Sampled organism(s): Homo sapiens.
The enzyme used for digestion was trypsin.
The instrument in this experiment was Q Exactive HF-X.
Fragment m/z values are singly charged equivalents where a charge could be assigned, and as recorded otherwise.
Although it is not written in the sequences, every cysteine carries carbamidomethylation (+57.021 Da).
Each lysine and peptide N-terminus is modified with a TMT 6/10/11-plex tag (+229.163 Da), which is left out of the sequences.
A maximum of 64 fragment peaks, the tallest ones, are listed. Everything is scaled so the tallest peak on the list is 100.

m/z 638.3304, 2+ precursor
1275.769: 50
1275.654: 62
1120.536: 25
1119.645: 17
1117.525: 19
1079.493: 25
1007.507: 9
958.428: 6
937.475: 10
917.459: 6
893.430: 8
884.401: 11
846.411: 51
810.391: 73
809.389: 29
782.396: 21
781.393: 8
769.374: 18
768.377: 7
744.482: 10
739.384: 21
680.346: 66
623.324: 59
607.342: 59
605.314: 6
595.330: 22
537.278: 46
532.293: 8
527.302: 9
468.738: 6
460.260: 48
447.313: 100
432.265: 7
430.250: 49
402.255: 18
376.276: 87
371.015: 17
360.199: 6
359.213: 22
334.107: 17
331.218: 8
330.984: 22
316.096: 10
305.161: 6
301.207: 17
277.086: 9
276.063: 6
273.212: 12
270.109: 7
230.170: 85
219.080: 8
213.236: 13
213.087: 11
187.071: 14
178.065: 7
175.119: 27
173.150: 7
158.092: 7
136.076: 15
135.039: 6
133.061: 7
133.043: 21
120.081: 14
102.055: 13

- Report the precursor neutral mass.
  From (m/z − 1.00728) × 2 we get 1274.646 Da.

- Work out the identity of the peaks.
  175.119 is y(1) +R | 537.278 is y(4) +QSF | 846.411 is y(7) +PPD | 301.207 is b(1) +A | 430.250 is b(2) +E | 527.302 is b(3) +P | 739.384 is b(5) +PD | 158.092 is y(1)-NH3 | 305.161 is y(2)-NH3 | 958.428 is y(8)-NH3 | 273.212 is a(1) | 402.255 is a(2) | 1275.654 is p | 102.055 is immonium E | 120.081 is immonium F | 230.170 is tag ion

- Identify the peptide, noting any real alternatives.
  AEPPDQSFR (secure)